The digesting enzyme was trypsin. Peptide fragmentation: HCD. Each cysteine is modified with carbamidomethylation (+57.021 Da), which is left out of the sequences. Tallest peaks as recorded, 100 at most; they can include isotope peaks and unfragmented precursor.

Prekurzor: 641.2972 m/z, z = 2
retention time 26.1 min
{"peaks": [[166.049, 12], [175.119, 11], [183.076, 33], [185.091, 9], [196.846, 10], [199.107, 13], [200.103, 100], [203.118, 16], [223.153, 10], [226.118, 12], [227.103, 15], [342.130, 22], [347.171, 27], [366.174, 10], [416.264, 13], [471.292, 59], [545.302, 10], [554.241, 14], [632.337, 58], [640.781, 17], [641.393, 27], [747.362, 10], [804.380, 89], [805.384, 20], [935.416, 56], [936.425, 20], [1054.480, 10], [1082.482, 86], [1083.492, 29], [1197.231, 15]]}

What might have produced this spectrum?
1. AQFMGDSELAGR 99%

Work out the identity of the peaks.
{"175.119": "y1", "183.076": "b2-NH3", "200.103": "b2", "347.171": "b3", "416.264": "y4", "545.302": "y5", "632.337": "y6", "747.362": "y7", "804.380": "y8", "805.384": "y8 isotope", "935.416": "y9", "936.425": "y9 isotope", "1082.482": "y10", "1083.492": "y10 isotope"}

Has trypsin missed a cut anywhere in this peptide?
None.

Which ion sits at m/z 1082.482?
The identity of the m/z 1082.482 peak is y10: the last 10 residues (FMGDSELAGR), charge 1+.

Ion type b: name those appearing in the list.
b2 and b3.